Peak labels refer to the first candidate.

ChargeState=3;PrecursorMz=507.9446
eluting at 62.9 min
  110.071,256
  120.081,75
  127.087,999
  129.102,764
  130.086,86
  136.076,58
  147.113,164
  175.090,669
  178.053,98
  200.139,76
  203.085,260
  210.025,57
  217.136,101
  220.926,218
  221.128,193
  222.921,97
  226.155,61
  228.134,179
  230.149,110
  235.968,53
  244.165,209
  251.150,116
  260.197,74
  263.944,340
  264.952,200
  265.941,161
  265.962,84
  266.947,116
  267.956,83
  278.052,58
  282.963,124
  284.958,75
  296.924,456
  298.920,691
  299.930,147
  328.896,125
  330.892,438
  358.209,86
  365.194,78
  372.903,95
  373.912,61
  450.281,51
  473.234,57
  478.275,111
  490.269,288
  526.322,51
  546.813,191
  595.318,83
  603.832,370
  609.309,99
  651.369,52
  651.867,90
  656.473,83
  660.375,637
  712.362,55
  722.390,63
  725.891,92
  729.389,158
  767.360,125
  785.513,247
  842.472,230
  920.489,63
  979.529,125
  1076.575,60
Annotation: H immonium 110.071 | y1-H2O 129.102 | y1-NH3 130.086 | y1 147.113 | a2 175.090 | b2 203.085 | y2-H2O 226.155 | y2 244.165 | y3 358.209 | y6++ 365.194 | y4 473.234 | internal INLH 478.275 | y8++ 490.269 | y9++ 546.813 | y10-NH3++ 595.318 | y10++ 603.832 | y11-H2O++ 651.369 | y11-NH3++ 651.867 | y11++ 660.375 | y6-NH3 712.362 | y12++ 725.891 | y6 729.389 | y7 842.472 | y8 979.529
Best match: AMINLHIQKDNPK
ID confidence: 0.99
Calculated monoisotopic mass: 1520.8133 Da | Cleavages seen: 11 of 12 | Source protein: CDGSH iron-sulfur domain-containing protein 1 (CISD1, Q9NZ45) | Position in protein: 43-55 | Residues the ladder does not order: Q8-K9

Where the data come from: Species listed for the study: Homo sapiens and Mus musculus. Peptides were generated by digestion with trypsin. The mass spectrometer used for acquisition was Q Exactive.